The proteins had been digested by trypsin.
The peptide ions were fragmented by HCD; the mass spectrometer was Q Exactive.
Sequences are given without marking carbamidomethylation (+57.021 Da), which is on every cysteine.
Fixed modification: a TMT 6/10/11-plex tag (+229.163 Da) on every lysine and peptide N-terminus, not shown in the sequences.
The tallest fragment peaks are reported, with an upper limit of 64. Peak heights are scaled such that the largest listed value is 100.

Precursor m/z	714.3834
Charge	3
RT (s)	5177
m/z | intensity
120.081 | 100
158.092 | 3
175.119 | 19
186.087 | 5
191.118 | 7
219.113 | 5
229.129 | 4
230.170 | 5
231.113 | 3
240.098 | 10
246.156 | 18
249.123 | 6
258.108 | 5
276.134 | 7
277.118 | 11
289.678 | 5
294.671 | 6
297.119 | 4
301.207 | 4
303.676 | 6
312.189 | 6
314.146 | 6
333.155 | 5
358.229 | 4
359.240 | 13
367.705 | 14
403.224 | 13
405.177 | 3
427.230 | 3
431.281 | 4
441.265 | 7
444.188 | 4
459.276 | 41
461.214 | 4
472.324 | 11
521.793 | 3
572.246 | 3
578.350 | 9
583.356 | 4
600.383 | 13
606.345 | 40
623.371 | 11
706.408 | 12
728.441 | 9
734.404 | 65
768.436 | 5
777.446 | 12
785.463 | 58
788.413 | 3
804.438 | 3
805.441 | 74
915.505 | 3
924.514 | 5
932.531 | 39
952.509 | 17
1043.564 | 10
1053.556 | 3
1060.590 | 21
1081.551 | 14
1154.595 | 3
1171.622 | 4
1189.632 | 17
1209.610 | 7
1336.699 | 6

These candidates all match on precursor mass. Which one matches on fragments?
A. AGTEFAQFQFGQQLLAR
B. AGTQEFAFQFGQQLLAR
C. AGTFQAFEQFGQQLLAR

C. Counting the matched b and y ions gives 14 for A, 14 for B and 20 for C.

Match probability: 0.99
Peak labels: 120.081 (Imm-F); 805.441 (b6); 734.404 (b5); 785.463 (y7); 459.276 (b3); 606.345 (b4); 932.531 (y8); 1060.590 (y9); 175.119 (y1); 246.156 (y2); 952.509 (b7); 1189.632 (y10); 1081.551 (b8); 600.383 (y5); 359.240 (y3); 706.408 (a5); 777.446 (a6); 277.118 (int FE); 472.324 (y4); 1043.564 (y9-NH3); 240.098 (int EQ-H2O); 578.350 (a4); 728.441 (y6); 1209.610 (b9); 441.265 (b3-H2O); 276.134 (int FQ); 191.118 (int AF-CO); 249.123 (int TF); 1336.699 (y11); 314.146 (int GQQ); 230.170 (cleaved tag); 924.514 (a7); 768.436 (y7-NH3); 186.087 (int GQ); 219.113 (int AF); 333.155 (int QFG); 258.108 (int EQ); 431.281 (a3); 1171.622 (y10-H2O); 358.229 (b2); 301.207 (b1); 229.129 (y2-NH3); 583.356 (y5-NH3); 461.214 (int QFGQ); 788.413 (b6-NH3); 158.092 (y1-NH3); 915.505 (y8-NH3); 405.177 (int FEQ); 427.230 (int GQQL); 1053.556 (a8); 231.113 (int TF-H2O)